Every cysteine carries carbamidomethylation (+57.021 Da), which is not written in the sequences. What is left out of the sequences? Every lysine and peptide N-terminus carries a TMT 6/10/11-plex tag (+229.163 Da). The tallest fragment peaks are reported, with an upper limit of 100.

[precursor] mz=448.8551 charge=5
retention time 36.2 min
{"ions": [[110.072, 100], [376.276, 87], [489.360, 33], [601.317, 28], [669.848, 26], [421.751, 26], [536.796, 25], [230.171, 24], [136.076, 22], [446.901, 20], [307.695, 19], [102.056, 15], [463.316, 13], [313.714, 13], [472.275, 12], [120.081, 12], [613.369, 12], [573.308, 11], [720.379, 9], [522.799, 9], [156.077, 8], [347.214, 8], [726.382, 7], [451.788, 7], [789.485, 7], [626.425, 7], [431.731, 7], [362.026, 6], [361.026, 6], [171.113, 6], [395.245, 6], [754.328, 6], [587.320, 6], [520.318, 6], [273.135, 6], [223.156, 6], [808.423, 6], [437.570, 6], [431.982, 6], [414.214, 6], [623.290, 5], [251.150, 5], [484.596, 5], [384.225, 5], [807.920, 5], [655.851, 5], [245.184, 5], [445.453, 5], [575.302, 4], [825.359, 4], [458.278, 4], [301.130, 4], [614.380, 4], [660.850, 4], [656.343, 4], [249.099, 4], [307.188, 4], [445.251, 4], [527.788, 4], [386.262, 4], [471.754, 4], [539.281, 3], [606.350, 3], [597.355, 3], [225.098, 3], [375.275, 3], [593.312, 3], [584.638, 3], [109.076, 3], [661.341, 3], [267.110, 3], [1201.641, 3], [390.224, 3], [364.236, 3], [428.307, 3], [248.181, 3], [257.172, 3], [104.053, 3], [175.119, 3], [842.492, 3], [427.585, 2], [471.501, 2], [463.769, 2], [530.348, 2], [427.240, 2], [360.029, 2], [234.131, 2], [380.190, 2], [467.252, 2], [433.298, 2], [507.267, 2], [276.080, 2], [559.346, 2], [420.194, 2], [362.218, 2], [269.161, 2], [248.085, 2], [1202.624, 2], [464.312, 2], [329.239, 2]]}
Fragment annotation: [(110.07, "Imm-H"), (376.28, "y1"), (489.36, "y2"), (601.32, "b8++"), (669.85, "b9++"), (421.75, "b5++"), (536.80, "b7++"), (230.17, "cleaved tag"), (136.08, "Imm-Y"), (446.90, "b9+++"), (307.70, "b3++"), (102.06, "Imm-E"), (313.71, "y3++"), (472.28, "b6++"), (347.21, "y6+++"), (451.79, "y5++"), (789.49, "y4"), (626.43, "y3"), (395.25, "y4++"), (520.32, "y6++"), (273.14, "int. YH-CO"), (223.16, "int. HI-CO"), (808.42, "b11++ isotope"), (414.21, "int. HIY"), (251.15, "int. HI"), (484.60, "b10+++"), (807.92, "b11++"), (245.18, "y2++"), (445.45, "parent-NH3^5"), (301.13, "int. YH"), (614.38, "b3"), (249.10, "int. EH-H2O"), (445.25, "parent-H2O^5"), (527.79, "b7-H2O++"), (597.36, "b3-NH3"), (584.64, "b12+++"), (661.34, "b9-NH3++"), (267.11, "int. EH"), (390.22, "y7+++"), (364.24, "b4++"), (842.49, "b5"), (380.19, "int. EHI")]
Likeliest peptide: RIDLDTEEHIYHLK
Estimated probability: 0.99
Other contenders: none
Mods: only the fixed ones
Formula: C95[13C]8H164N24[15N]2O29
Theoretical neutral mass: 2239.2367 Da
Backbone bonds with an ion: 11 of 13
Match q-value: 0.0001
From protein: Oxysterol-binding protein (Osbpl6, A6HMH4)
Protein positions: 149-162
Precursor neutral mass: 2239.239 Da

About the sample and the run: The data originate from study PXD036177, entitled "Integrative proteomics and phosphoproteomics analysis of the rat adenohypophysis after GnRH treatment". The sample analysed here came from Rattus norvegicus. Conditions of this sample: material: adenohypophysis; multiplexed conditions: negative control and GnRH (gonadorelin) treated. Proteolytic enzyme: trypsin. Acquisition details: instrument Q Exactive HF, fragmentation HCD.